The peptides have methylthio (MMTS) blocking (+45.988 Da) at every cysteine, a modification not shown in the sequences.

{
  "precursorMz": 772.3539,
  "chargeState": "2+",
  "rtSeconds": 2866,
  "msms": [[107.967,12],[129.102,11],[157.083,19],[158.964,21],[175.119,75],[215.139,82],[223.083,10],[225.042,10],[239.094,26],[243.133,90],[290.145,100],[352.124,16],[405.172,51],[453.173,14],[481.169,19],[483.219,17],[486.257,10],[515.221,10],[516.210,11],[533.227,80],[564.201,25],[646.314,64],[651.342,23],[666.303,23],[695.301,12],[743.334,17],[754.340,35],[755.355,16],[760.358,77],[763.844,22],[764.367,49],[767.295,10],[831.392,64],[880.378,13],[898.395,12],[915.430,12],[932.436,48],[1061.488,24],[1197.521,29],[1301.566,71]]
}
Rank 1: IESH(+15.99)ETANLQDDR, 75%
Fragment assignments:
175.119,y1
290.145,y2
405.172,y3
533.227,y4
646.314,y5
760.358,y6
831.392,y7
932.436,y8
1061.488,y9
1301.566,y11
243.133,b2
483.219,b4
898.395,b8
515.221,y4-H2O
743.334,y6-NH3
1197.521,y10-NH3
695.301,b6-H2O
880.378,b8-H2O
215.139,a2
763.844,p-NH3++

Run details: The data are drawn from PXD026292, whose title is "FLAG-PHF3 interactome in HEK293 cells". This sample is of Homo sapiens origin. For digestion, trypsin was used. The measurements used Q Exactive as the mass spectrometer and HCD for fragmentation.